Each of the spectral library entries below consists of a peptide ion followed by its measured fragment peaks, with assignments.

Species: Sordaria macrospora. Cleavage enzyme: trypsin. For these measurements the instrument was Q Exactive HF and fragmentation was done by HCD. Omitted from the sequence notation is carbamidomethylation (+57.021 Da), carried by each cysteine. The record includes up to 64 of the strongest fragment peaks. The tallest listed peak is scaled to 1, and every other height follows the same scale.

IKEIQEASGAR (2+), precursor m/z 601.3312
84.046	0.03 "imm. E-H2O"
84.082	0.30 "imm. K-NH3"
86.097	0.20 "imm. L/I"
102.056	0.04 "imm. E"
102.901	0.02
110.072	0.04
129.103	1.00
129.113	0.04 "imm. R"
143.118	0.26
147.114	0.03
155.082	0.03
171.113	0.05
173.092	0.18
173.326	0.02
175.120	0.15 "y1"
182.046	0.04
201.087	0.26
212.106	0.02
224.202	0.03
233.129	0.03
240.134	0.05
242.188	0.11 "b2"
242.931	0.02
258.145	0.03
263.072	0.03
286.143	0.13
352.919	0.03
371.230	0.19 "b3"
385.233	0.02
390.211	0.04 "y4"
399.227	0.04
444.221	0.08 "y5-NH3"
461.247	0.08 "y5"
544.794	0.03 "y10^2"
550.609	0.02
568.296	0.04
590.290	0.14 "y6"
700.334	0.03 "y7-H2O"
718.350	0.22 "y7"
770.322	0.05
787.364	0.23
831.434	0.30 "y8"
931.507	0.03
960.478	0.49 "y9"
968.380	0.04
1001.427	0.03
Confidence in the match: 0.99